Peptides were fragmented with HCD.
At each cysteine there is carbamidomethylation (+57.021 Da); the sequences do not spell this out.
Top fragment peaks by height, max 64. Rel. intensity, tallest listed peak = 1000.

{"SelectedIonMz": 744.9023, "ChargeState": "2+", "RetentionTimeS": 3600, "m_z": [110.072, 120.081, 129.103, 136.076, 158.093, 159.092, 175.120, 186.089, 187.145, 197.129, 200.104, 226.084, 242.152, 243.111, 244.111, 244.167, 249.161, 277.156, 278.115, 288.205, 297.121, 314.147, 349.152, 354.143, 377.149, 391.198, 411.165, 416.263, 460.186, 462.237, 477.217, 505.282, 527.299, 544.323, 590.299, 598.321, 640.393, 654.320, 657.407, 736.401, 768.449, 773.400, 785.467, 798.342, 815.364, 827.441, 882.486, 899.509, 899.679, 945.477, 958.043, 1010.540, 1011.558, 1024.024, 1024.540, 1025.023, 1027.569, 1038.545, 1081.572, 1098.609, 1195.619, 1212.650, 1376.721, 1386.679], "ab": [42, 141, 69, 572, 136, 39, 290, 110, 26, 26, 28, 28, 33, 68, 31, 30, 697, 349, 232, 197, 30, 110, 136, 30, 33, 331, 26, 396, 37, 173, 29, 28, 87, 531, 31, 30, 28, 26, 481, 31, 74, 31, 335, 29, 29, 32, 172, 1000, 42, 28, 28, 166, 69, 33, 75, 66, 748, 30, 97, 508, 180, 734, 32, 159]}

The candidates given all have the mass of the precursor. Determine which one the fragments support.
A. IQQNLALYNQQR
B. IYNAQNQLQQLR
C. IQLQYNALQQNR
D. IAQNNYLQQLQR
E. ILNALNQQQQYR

IYNAQNQLQQLR, labeled B. Series b and y, matched ions: 2 for A, 15 for B, 2 for C, 5 for D and 1 for E.

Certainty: 0.99
Fragment matches: 136.076 = Y immonium, 158.093 = y1-NH3, 175.120 = y1, 186.089 = NA internal, 200.104 = AQ internal, 242.152 = QL internal, 243.111 = QN internal, 249.161 = a2, 277.156 = b2, 278.115 = YN internal, 288.205 = y2, 314.147 = NAQ internal, 349.152 = YNA internal, 391.198 = b3, 416.263 = y3, 462.237 = b4, 527.299 = y4-NH3, 544.323 = y4, 590.299 = b5, 598.321 = y10-NH3++, 657.407 = y5, 785.467 = y6, 882.486 = y7-NH3, 899.509 = y7, 945.477 = b8, 1010.540 = y8-NH3, 1027.569 = y8, 1081.572 = y9-NH3, 1098.609 = y9, 1195.619 = y10-NH3, 1212.650 = y10